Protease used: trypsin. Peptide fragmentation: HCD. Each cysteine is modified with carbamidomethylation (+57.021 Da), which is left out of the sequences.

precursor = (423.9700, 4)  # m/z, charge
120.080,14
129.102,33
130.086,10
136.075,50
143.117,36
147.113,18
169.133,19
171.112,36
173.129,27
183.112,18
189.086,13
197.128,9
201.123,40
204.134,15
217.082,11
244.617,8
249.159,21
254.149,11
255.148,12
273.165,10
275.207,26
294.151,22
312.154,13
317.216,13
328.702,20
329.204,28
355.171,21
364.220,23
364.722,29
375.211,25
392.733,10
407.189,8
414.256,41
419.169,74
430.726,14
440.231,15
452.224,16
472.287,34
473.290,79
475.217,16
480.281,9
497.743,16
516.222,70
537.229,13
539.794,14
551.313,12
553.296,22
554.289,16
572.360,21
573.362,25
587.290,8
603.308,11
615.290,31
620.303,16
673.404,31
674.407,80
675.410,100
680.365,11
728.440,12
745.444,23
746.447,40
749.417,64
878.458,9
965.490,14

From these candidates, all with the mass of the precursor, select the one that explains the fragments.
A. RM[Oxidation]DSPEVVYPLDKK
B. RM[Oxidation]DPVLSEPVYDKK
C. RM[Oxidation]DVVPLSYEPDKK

B, that is, RM[Oxidation]DPVLSEPVYDKK.

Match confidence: secure, 99%
Identified fragments: 419.169: b3, 516.222: b4, 749.417: y6, 136.075: Y immonium, 129.102: y1-H2O, 615.290: b5, 275.207: y2, 375.211: y6²⁺, 553.296: y4, 355.171: b3-CH4SO, 147.113: y1, 452.224: b4-CH4SO, 475.217: int. PVYD, 965.490: y8, 430.726: y7-H2O²⁺, 539.794: y9²⁺, 312.154: int. DPV, 603.308: int. PVYDK, 130.086: y1-NH3, 878.458: y7, 407.189: int. YDK